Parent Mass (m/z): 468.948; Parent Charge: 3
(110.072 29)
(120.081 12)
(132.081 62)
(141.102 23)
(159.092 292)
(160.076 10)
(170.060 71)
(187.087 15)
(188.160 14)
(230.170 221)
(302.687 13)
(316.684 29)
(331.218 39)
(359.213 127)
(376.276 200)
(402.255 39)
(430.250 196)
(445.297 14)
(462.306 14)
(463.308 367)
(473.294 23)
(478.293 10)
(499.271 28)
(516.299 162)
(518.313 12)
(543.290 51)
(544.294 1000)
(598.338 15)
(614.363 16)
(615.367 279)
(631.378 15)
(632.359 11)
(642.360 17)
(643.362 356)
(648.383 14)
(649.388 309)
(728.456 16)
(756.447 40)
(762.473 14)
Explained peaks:
mz,ion
376.276,y1
463.308,y2
649.388,y3
762.473,y4
359.213,b1
430.250,b2
544.294,b3
643.362,b4
756.447,b5
445.297,y2-H2O
631.378,y3-H2O
632.359,y3-NH3
316.684,y3-NH3(2+)
331.218,a1
402.255,a2
516.299,a3
615.367,a4
728.456,a5
159.092,W immonium
230.170,intact tag
Peptide call: [TMT6plex]-EANVIWSK[TMT6plex]
Confidence in the match: 99%
Other candidates: none
PTMs: a TMT 6/10/11-plex tag on the N-terminus and a TMT 6/10/11-plex tag on K8
Calculated monoisotopic mass: 1403.8178 Da
Share of listed intensity explained: 89%
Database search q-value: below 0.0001
Protein's organism: Mus musculus
Order not shown by the fragments: none

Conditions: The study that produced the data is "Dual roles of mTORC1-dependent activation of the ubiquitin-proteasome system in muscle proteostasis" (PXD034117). The sample comes from Mus musculus. Cleavage enzyme: trypsin. Analysis was carried out on Q Exactive HF.